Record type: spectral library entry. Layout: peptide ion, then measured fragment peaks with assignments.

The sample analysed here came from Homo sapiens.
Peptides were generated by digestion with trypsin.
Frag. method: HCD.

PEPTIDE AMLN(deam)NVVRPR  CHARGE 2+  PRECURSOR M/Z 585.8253
* 127.09   9
* 175.09   12 (a2)
* 175.12   6 (y1)
* 186.12   5 (internal NV-CO)
* 203.09   19 (b2)
* 214.12   1 (internal NV)
* 255.15   1 (y2-NH3)
* 272.17   20 (y2)
* 316.17   3 (b3)
* 343.16   1 (internal LN(deam)N)
* 362.22   1 (y6-NH3++)
* 370.73   100 (y6++)
* 371.19   1
* 405.24   1
* 411.25   6 (y3-NH3)
* 428.24   18 (y7++)
* 469.29   1 (internal NVVR)
* 476.27   1 (y8-NH3++)
* 484.79   8 (y8++)
* 487.30   1
* 510.32   12 (y4-NH3)
* 527.34   7 (y4)
* 568.81   1
* 576.82   5 (p-H2O++)
* 609.38   3 (y5-NH3)
* 626.41   2 (y5)
* 699.39   1
* 723.43   3 (y6-NH3)
* 740.45   4 (y6)
* 795.46   2
* 837.47   5
* 838.46   12 (y7-NH3)
* 855.48   8 (y7)
* 899.49   8 (b8)
* 900.48   5
* 950.55   1
* 951.55   5 (y8-NH3)
* 996.53   1 (b9)
Confidence: 0.99

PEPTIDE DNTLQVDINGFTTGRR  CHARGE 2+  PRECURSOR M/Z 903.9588
* 110.07   2
* 175.12   13 (y1)
* 230.08   10 (b2)
* 303.13   2 (a3)
* 313.11   15 (b3-H2O)
* 331.13   20 (b3)
* 343.16   2 (internal QVD)
* 426.20   14 (b4-H2O)
* 444.21   10 (b4)
* 472.27   2 (y4-NH3)
* 502.28   2 (y9-H2O++)
* 511.28   78 (y9++)
* 554.26   2 (b5-H2O)
* 568.80   5 (y10++)
* 572.27   6 (b5)
* 573.31   2 (y5-NH3)
* 638.33   2
* 654.31   5 (b6-NH3)
* 671.34   7 (b6)
* 682.86   4
* 738.90   5 (y13++)
* 752.36   3
* 777.41   6 (y7-NH3)
* 786.36   7 (b7)
* 789.43   2 (y14++)
* 789.93   4
* 794.43   2 (y7)
* 814.03   2
* 814.36   4
* 816.83   2
* 837.93   8 (y15-NH3++)
* 846.45   100 (y15++)
* 848.44   2
* 864.45   2
* 865.46   9
* 873.45   4
* 875.45   2
* 881.46   2
* 881.95   15
* 886.45   5
* 891.45   11 (y8-NH3)
* 894.96   28 (p-H2O++)
* 895.45   61 (p-NH3++)
* 898.74   2
* 899.07   2
* 908.48   4 (y8)
* 947.97   7
* 980.49   5
* 1004.53   9 (y9-NH3)
* 1005.52   4
* 1021.56   24 (y9)
* 1079.57   3
* 1080.55   2
* 1100.52   5
* 1119.56   17 (y10-NH3)
* 1136.58   6 (y10)
* 1151.52   7
* 1218.63   12 (y11-NH3)
* 1220.60   2
* 1235.65   2 (y11)
* 1346.69   10 (y12-NH3)
* 1363.71   4 (y12)
* 1632.81   3 (b15)
* 1650.82   6
Confidence: 0.99